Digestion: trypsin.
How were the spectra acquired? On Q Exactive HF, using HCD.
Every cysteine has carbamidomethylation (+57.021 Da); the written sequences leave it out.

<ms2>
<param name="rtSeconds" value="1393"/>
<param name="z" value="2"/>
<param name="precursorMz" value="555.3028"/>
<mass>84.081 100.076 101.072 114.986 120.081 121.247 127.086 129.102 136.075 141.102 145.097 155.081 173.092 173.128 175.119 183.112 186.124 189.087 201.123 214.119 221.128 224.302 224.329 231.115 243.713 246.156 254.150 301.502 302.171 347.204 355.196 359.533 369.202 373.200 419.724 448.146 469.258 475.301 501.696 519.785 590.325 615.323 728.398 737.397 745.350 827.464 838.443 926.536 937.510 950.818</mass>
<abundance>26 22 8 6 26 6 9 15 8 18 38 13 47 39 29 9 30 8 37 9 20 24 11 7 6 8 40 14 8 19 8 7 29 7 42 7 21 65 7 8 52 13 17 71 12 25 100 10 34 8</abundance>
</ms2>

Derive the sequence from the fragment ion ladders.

The precursor at m/z 555.3028 with charge 2+ has a neutral mass of 1108.591 Da.

The y ladder begins at 19.018 (water plus a proton) and is read from the C-terminus:
y1 175.119: +156.101 = R
y3 347.204: +172.085 = a gap that could be A + T
y4 475.301: +128.097 = K
y5 590.325: +115.024 = D
y6 737.397: +147.072 = F
y7 838.443: +101.046 = T
y8 937.510: +99.067 = V
Going from the last y ion to the whole peptide (MH+): 172.09 = a gap that could be A + T

Sequence with mass gaps: [gap 172.09]VTFDK[gap 172.085]R.

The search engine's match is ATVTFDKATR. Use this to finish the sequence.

Gap 172.09 -> AT (172.085)
Gap 172.085 -> AT (172.085)
Total: 1108.588 Da calculated, 1108.591 Da from the precursor.

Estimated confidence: 99%
Ions assigned: y1 = 175.119 | y3 = 347.204 | y4 = 475.301 | y5 = 590.325 | y6 = 737.397 | y6^2 = 369.202 | y7 = 838.443 | y7^2 = 419.724 | y8 = 937.510 | y8^2 = 469.258 | y9^2 = 519.785 | b2 = 173.092 | b2-18 = 155.081 | b3-18 = 254.150 | b4-18 = 355.196 | b7-18^2 = 373.200 | a2 = 145.097 | TV-28 internal = 173.128 | TV-18 internal = 183.112 | TV internal = 201.123 | TVT internal = 302.171 | Imm-K-17 = 84.081 | Imm-F = 120.081